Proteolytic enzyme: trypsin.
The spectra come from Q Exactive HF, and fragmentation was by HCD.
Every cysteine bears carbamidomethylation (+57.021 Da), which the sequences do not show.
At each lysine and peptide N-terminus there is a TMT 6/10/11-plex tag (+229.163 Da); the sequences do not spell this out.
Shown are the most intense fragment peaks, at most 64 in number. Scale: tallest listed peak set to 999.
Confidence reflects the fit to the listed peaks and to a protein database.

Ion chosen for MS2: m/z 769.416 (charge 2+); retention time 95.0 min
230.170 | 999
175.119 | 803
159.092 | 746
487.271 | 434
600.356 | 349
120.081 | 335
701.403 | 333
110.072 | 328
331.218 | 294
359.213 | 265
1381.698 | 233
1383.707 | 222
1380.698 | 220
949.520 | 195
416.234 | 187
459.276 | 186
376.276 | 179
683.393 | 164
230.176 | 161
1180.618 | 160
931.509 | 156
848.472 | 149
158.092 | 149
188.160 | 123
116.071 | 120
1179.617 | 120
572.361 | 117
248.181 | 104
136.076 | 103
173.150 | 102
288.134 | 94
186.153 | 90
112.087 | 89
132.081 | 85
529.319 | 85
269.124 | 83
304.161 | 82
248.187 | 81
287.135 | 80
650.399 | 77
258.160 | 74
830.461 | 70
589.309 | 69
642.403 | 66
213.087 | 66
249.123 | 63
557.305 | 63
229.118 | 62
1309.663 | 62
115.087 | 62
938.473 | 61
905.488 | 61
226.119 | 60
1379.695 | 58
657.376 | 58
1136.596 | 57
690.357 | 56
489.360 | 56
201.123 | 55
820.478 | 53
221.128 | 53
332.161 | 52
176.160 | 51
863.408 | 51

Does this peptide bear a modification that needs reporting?
Modifications to report: none.

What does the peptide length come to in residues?
Number of residues: 11.

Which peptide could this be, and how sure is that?
EGAITFTWVER [0.99]

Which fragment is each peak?
112.087 imm R-NH3, 120.081 imm F, 158.092 y1-NH3, 159.092 imm W, 175.119 y1, 201.123 internal VE-CO, 221.128 internal TF-CO, 229.118 internal VE, 230.170 cleaved tag, 249.123 internal TF, 287.135 y2-NH3, 288.134 internal TW, 304.161 y2, 331.218 a1, 359.213 b1, 416.234 b2, 459.276 a3, 487.271 b3, 572.361 a4, 589.309 y4, 600.356 b4, 683.393 b5-H2O, 690.357 y5, 701.403 b5, 820.478 a6, 830.461 b6-H2O, 848.472 b6, 931.509 b7-H2O, 938.473 y7, 949.520 b7, 1179.617 y10, 1180.618 y10 isotope